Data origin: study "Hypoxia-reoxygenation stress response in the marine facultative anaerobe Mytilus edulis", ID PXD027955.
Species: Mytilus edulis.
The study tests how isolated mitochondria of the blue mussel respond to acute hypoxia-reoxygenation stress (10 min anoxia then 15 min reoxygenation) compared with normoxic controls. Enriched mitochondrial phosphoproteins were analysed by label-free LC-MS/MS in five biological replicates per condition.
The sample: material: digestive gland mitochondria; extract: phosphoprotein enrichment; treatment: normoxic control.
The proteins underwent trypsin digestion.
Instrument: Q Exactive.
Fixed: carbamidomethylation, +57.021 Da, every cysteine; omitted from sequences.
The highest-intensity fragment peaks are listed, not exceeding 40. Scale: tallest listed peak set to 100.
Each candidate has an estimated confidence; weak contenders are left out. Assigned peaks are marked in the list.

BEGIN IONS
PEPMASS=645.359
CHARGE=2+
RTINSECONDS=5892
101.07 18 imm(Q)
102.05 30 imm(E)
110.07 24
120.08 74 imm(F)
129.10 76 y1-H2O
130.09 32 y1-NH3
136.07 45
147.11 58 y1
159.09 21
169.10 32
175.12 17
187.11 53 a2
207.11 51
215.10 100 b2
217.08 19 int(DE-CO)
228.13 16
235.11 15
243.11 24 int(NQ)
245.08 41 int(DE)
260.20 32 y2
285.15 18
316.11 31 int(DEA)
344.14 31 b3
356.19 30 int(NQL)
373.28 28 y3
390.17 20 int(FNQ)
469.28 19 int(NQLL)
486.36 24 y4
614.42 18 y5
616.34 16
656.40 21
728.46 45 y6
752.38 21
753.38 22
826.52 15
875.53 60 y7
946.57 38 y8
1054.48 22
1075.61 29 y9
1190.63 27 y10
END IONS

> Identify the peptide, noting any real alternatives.
VDEAFNQLLIK - confident